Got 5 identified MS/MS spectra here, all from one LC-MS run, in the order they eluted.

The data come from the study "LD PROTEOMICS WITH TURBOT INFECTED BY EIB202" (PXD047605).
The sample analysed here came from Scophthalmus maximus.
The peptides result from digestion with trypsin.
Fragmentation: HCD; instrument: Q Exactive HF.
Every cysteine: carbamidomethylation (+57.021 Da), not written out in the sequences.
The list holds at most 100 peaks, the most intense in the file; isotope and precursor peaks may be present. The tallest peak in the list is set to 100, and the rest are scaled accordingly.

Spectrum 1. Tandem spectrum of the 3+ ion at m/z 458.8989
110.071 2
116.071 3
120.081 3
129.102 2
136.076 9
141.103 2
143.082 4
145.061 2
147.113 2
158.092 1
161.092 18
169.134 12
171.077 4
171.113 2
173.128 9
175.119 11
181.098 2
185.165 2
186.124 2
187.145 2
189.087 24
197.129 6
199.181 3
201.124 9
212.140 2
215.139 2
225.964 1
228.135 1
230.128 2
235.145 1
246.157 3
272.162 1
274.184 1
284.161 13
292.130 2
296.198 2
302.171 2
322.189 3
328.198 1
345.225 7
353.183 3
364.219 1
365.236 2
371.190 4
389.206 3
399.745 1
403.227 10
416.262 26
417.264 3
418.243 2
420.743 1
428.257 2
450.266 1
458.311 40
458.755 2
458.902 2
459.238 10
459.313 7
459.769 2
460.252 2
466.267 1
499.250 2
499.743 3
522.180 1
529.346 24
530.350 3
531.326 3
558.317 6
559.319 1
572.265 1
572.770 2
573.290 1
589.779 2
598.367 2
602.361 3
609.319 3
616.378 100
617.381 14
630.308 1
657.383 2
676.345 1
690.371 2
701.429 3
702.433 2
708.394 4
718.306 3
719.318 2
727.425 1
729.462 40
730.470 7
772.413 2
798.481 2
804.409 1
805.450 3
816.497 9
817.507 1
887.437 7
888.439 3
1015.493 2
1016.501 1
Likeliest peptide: PVYQDDVVHFR (confidence 99%)
Modifications: none
Molecular formula: C63H91N17O18
Bonds covered: 9 of 10
Fragment assignments:
110.071	imm H
120.081	imm F
136.076	imm Y
158.092	y1-NH3
169.134	a2
175.119	y1
197.129	b2
230.128	y3++
322.189	y2
458.902	precursor+++
499.250	y8-H2O++
499.743	y8-NH3++
558.317	y4
559.319	y4 isotope
589.779	y9++
630.308	y10-H2O++
657.383	y5
718.306	b6
772.413	y6
887.437	y7
888.439	y7 isotope
1015.493	y8
1016.501	y8 isotope

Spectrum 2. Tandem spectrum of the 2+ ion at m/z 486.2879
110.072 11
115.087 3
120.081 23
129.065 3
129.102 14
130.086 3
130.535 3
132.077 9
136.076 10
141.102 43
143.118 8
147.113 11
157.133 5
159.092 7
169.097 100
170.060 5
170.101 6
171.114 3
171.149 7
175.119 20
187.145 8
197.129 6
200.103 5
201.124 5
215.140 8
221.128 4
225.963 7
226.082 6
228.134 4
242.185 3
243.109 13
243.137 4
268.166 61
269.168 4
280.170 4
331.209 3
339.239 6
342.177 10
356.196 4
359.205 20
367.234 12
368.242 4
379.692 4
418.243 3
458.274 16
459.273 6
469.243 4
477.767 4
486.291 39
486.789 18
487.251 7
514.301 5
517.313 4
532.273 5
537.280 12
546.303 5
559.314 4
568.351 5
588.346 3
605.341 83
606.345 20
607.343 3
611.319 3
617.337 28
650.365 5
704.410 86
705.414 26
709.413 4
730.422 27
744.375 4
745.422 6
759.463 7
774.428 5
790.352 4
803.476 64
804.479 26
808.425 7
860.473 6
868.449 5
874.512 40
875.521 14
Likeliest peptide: PAVVFVPSR (confidence 99%)
Modifications: none
Molecular formula: C46H74N12O11
Bonds covered: 7 of 8
Fragment assignments:
120.081	imm F
141.102	a2
143.118	int. AV-CO
169.097	b2
170.101	b2 isotope
171.114	int. AV
175.119	y1
197.129	int. VP
221.128	y4-NH3++
268.166	b3
269.168	b3 isotope
339.239	a4
342.177	y3-NH3
359.205	y3
367.234	b4
458.274	y4
459.273	y4 isotope
486.291	precursor++
486.789	precursor++ isotope
514.301	b5
605.341	y5
606.345	y5 isotope
607.343	y5 2nd isotope
704.410	y6
705.414	y6 isotope
803.476	y7
804.479	y7 isotope
874.512	y8
875.521	y8 isotope

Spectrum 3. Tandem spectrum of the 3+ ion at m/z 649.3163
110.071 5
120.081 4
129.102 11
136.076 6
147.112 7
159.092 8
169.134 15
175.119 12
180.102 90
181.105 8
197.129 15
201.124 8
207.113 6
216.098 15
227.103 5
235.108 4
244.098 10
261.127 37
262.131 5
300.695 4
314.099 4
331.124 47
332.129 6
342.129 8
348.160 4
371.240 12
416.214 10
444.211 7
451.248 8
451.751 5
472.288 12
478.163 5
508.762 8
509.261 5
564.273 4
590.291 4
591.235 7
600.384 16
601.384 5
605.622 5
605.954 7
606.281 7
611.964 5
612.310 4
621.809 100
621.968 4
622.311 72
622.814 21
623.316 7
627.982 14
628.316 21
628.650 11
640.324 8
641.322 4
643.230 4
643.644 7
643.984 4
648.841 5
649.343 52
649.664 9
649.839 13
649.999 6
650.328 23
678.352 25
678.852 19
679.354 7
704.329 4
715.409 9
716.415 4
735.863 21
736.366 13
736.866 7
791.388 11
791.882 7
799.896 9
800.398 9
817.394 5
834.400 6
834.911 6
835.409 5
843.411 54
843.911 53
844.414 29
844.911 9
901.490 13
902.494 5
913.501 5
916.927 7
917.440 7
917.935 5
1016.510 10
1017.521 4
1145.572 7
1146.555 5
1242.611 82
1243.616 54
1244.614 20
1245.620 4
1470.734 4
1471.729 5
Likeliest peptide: LM[Oxidation]SQDIPEDWDKTPVR (confidence 99%)
Modifications: oxidation on M2
Molecular formula: C84H132N22O29S
Bonds covered: 13 of 15
Peptide ends: one end was not made by the enzyme
Fragment assignments:
159.092	imm W
175.119	y1
197.129	b2-CH4SO
216.098	int. SQ
227.103	int. PE
261.127	b2
262.131	b2 isotope
300.695	y5++
331.124	int. SQD
332.129	int. SQD isotope
342.129	int. PED
348.160	b3
371.240	y3
444.211	int. SQDI
451.248	y7++
451.751	y7++ isotope
472.288	y4
478.163	int. M[Oxidation]SQD
508.762	y8++
509.261	y8++ isotope
564.273	y9-H2O++
600.384	y5
601.384	y5 isotope
621.809	y10++
622.311	y10++ isotope
622.814	y10++ 2nd isotope
623.316	y10++ 3rd isotope
627.982	precursor-CH4SO+++
628.316	precursor-CH4SO+++ isotope
628.650	precursor-CH4SO+++ 2nd isotope
643.644	precursor-NH3+++
643.984	precursor-NH3+++ isotope
678.352	y11++
678.852	y11++ isotope
679.354	y11++ 2nd isotope
704.329	b6
715.409	y6
716.415	y6 isotope
735.863	y12++
736.366	y12++ isotope
736.866	y12++ 2nd isotope
791.388	y13-NH3++
791.882	y13-NH3++ isotope
799.896	y13++
800.398	y13++ isotope
834.400	y14-H2O++
843.411	y14++
843.911	y14++ isotope
844.414	y14++ 2nd isotope
844.911	y14++ 3rd isotope
901.490	y7
902.494	y7 isotope
916.927	y15++
1016.510	y8
1017.521	y8 isotope
1242.611	y10
1243.616	y10 isotope
1244.614	y10 2nd isotope
1245.620	y10 3rd isotope
1470.734	y12
1471.729	y12 isotope

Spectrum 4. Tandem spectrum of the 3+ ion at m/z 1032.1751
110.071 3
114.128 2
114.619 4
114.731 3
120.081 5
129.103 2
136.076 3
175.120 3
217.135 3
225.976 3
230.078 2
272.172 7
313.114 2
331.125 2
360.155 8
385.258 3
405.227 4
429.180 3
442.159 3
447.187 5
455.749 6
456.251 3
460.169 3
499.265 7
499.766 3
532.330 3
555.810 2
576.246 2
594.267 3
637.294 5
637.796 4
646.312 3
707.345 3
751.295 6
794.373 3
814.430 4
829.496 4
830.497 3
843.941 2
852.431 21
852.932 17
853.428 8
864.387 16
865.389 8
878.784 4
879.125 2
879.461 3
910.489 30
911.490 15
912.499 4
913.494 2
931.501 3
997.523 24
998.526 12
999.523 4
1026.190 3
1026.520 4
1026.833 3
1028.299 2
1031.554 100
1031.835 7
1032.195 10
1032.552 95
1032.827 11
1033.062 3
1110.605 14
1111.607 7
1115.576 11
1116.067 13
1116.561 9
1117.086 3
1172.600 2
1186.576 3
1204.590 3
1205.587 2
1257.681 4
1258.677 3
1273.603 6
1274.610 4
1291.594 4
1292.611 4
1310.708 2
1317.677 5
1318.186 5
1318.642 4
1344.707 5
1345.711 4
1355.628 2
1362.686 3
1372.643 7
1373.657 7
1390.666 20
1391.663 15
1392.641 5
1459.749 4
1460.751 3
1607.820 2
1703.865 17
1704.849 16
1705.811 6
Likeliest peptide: DNTEPGHIPGSVSVPFDSFLSPSGHFLPR isolated at M+1 (confidence 99%)
Modifications: none
Molecular formula: C140H205N37O43
Bonds covered: 17 of 28
Fragment assignments:
110.071	imm H
120.081	imm F
175.120	y1
230.078	b2
272.172	y2
313.114	b3-H2O
331.125	b3
360.155	int. PFD
385.258	y3
405.227	int. PGHI
442.159	b4-H2O
447.187	int. PFDS
455.749	y8++
456.251	y8++ isotope
460.169	b4
499.265	y9++
499.766	y9++ isotope
532.330	y4
555.810	y10++
594.267	b12-NH3++
637.294	b13-H2O++
637.796	b13-H2O++ isotope
646.312	b13++
707.345	int. PFDSFL
751.295	b7
852.431	y15++
852.932	y15++ isotope
853.428	y15++ 2nd isotope
864.387	b8
865.389	b8 isotope
910.489	y8
911.490	y8 isotope
912.499	y8 2nd isotope
997.523	y9
998.526	y9 isotope
999.523	y9 2nd isotope
1110.605	y10
1111.607	y10 isotope
1115.576	y21++
1257.681	y11
1258.677	y11 isotope
1273.603	b13-H2O
1274.610	b13-H2O isotope
1291.594	b13
1317.677	y25++
1318.186	y25++ isotope
1344.707	y12
1345.711	y12 isotope
1372.643	b14-H2O
1373.657	b14-H2O isotope
1390.666	b14
1391.663	b14 isotope
1459.749	y13
1460.751	y13 isotope
1703.865	y15

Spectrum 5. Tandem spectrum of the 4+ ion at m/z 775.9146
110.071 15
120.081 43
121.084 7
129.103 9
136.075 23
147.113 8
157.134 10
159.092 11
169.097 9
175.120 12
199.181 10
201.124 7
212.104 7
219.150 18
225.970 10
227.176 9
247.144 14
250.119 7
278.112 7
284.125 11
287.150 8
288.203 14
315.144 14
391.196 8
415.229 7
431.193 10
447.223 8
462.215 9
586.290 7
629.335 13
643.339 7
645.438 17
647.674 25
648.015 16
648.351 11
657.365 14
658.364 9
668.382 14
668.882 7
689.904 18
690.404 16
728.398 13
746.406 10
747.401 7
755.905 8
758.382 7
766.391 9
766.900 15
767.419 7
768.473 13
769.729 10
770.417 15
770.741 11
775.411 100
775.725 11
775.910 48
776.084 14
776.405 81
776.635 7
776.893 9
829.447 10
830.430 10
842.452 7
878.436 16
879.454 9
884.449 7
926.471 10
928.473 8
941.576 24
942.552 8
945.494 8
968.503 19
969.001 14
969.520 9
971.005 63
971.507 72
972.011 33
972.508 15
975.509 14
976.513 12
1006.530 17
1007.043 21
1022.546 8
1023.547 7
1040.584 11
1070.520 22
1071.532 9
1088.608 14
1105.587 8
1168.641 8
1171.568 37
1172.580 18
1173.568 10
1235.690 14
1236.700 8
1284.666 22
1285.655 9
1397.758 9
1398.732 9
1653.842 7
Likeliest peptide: VFAEVTVTQLAPGEFLLITGSGSELHDLR isolated at M+1 (confidence 99%)
Modifications: none
Molecular formula: C140H223N35O44
Bonds covered: 14 of 28
Fragment assignments:
110.071	imm H
120.081	imm F
121.084	imm F isotope
175.120	y1
219.150	a2
247.144	b2
284.125	int. PGE
288.203	y2
391.196	y11+++
431.193	int. PGEF
447.223	b4
586.290	y11++
629.335	b6-H2O
647.674	y18+++
728.398	b7-H2O
746.406	b7
755.905	y14++
829.447	y15++
926.471	y8
971.005	y18++
971.507	y18++ isotope
972.011	y18++ 2nd isotope
972.508	y18++ 3rd isotope
975.509	b9
976.513	b9 isotope
1006.530	y19++
1070.520	y10
1071.532	y10 isotope
1088.608	b10
1171.568	y11
1172.580	y11 isotope
1284.666	y12